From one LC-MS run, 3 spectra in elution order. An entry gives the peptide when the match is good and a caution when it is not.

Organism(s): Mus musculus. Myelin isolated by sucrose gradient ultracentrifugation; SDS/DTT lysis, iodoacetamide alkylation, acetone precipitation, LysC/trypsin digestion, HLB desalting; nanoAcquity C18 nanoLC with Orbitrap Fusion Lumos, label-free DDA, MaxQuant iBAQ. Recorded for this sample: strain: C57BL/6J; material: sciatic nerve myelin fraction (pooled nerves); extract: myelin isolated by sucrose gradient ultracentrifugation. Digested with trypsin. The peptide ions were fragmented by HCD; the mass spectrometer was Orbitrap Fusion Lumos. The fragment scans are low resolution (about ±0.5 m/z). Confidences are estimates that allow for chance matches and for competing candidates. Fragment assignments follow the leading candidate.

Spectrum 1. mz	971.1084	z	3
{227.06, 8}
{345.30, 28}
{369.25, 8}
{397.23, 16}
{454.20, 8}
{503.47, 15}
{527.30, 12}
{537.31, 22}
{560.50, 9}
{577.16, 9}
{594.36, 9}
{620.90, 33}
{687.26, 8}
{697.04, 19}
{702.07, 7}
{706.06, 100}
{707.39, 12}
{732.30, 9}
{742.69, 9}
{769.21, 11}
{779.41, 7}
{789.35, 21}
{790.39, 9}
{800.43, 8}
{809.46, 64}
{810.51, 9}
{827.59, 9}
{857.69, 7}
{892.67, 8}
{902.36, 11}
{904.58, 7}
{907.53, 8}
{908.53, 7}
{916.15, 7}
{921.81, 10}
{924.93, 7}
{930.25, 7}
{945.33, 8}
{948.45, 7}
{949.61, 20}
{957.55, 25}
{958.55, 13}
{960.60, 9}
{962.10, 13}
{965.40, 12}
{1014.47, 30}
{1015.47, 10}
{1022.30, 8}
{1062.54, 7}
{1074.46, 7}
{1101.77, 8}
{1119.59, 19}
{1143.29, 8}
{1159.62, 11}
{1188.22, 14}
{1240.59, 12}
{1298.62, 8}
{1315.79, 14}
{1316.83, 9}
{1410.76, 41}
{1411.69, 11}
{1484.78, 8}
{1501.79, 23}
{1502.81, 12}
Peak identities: 345.30 is y3 | 503.47 is y5 | 537.31 is b6 | 560.50 is b13^2 | 594.36 is b7 | 620.90 is y13^2 | 687.26 is b16^2 | 706.06 is y15^2 | 732.30 is y7 | 742.69 is b17-H2O^2 | 789.35 is y8 | 790.39 is y8 isotope | 827.59 is b19-H2O^2 | 948.45 is b11 | 949.61 is b21^2 | 957.55 is y10 | 958.55 is y10 isotope | 965.40 is p-H2O^3 | 1014.47 is y11 | 1015.47 is y11 isotope | 1062.54 is b12 | 1119.59 is b13 | 1159.62 is y25^2 | 1188.22 is y26^2 | 1240.59 is y13 | 1298.62 is b15-NH3 | 1315.79 is b15 | 1316.83 is b15 isotope | 1410.76 is y15 | 1411.69 is y15 isotope | 1484.78 is b17-NH3 | 1501.79 is b17 | 1502.81 is b17 isotope
Proposed sequence: GP[Oxidation]P[Oxidation]GPVGPP[Oxidation]GSNGPVGEP[Oxidation]GPEGPAGNDGTP[Oxidation]GR
Confidence: 0.50
Lower-ranked matches: GP[Oxidation]P[Oxidation]GPVGP[Oxidation]PGSNGPVGEP[Oxidation]GPEGPAGNDGTP[Oxidation]GR - 0.10; GPP[Oxidation]GP[Oxidation]VGP[Oxidation]PGSNGPVGEP[Oxidation]GPEGPAGNDGTP[Oxidation]GR - 0.10
Localization is not certain.

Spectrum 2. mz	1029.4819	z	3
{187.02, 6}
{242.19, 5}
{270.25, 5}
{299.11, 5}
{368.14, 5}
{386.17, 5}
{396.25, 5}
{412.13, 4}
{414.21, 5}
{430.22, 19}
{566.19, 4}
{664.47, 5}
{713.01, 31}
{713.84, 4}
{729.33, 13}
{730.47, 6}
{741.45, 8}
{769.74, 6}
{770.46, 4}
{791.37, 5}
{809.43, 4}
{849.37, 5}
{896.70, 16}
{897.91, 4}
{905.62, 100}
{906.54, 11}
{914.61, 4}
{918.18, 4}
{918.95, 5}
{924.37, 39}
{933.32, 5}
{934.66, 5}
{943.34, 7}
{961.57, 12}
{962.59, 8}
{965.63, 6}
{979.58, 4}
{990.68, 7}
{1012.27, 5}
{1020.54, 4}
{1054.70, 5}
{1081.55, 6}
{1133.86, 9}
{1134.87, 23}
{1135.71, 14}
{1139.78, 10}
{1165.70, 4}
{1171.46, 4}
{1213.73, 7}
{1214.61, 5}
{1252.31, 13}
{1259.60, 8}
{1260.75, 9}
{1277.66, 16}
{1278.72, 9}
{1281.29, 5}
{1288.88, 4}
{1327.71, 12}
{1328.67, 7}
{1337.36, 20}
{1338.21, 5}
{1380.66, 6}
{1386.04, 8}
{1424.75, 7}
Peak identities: -
Proposed sequence: no reliable match

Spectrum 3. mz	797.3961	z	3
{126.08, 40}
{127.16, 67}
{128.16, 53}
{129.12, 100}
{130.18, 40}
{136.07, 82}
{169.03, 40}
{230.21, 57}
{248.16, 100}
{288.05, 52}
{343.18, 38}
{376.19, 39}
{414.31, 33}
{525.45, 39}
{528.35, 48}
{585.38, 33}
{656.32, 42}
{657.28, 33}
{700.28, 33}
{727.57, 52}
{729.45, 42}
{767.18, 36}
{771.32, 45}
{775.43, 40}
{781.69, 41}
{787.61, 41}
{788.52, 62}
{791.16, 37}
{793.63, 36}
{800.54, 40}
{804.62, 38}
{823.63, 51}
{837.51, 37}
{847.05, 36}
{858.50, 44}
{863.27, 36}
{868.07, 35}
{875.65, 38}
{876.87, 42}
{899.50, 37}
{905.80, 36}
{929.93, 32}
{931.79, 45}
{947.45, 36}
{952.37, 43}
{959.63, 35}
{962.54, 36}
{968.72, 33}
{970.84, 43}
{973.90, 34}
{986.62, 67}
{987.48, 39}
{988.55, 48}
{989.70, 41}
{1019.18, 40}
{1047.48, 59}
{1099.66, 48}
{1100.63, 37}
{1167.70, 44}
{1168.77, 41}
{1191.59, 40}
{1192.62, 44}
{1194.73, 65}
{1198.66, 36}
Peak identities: 129.12 is a1 | 136.07 is imm. Y | 343.18 is y3 | 414.31 is y4 | 528.35 is y6 | 656.32 is y7 | 727.57 is y8 | 791.16 is p-H2O^3 | 858.50 is y9 | 931.79 is b17^2 | 986.62 is b9 | 988.55 is b19^2 | 1099.66 is b10 | 1100.63 is b10 isotope | 1191.59 is y12 | 1198.66 is b11
Proposed sequence: RPNGDILGYLVTCEMAQGGAPAR as its M+1 isotope
Confidence: 0.99
Lower-ranked matches: n/a
Modifications: none
Molecular formula: C101H165N31O32S2
Calculated monoisotopic mass: 2388.1678 Da
Protein match: Integrin beta-4 (Itgb4, A2A863)